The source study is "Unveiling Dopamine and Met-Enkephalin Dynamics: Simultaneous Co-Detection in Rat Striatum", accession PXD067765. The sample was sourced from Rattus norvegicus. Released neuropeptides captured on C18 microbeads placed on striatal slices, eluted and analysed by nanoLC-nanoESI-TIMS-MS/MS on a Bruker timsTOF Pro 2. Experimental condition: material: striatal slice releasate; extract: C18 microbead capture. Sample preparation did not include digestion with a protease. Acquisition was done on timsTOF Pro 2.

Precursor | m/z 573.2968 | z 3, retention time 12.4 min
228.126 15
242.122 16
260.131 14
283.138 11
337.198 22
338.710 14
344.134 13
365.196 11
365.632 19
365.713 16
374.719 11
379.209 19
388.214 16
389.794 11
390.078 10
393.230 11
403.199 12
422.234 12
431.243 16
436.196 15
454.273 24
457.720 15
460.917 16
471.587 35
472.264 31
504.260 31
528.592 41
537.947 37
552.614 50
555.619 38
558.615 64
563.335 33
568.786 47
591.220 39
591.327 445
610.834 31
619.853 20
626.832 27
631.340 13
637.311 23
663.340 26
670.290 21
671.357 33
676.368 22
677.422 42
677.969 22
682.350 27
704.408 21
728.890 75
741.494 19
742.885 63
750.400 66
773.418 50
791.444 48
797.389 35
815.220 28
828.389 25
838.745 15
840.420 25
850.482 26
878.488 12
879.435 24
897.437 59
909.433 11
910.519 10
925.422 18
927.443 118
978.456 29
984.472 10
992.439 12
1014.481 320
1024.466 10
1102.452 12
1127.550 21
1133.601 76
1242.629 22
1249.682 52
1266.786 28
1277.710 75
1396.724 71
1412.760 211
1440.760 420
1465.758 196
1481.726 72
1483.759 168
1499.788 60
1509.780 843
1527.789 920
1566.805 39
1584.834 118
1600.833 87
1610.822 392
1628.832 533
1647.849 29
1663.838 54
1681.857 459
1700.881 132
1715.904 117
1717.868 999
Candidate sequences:
1. TPRVHISSVRSGYSTA (confidence 99%)
Modified residues: none
Molecular formula: C73H120N24O24
Precursor error: -12.9 ppm
Intensity explained: 66%
Bonds covered: 12 of 15
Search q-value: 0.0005
Protein's organism: Rattus norvegicus
Observed mass: 1716.869 Da
Residues the ladder does not order: T1-R3, V9-R10
Assigned peaks:
- 260.131: y3-18
- 337.198: b3-18
- 393.230: int RVH
- 431.243: b8-17^2
- 454.273: b4
- 563.335: a5
- 591.327: b5
- 610.834: b11^2
- 682.350: y13^2
- 704.408: b6
- 773.418: b7-18
- 791.444: b7
- 840.420: y8
- 850.482: a8
- 878.488: b8
- 909.433: y9-18
- 927.443: y9
- 1014.481: y10
- 1127.550: y11
- 1133.601: b10
- 1277.710: b12
- 1412.760: a13
- 1440.760: b13
- 1499.788: a14
- 1509.780: b14-18
- 1527.789: b14
- 1600.833: a15
- 1610.822: b15-18
- 1628.832: b15
- 1717.868: prec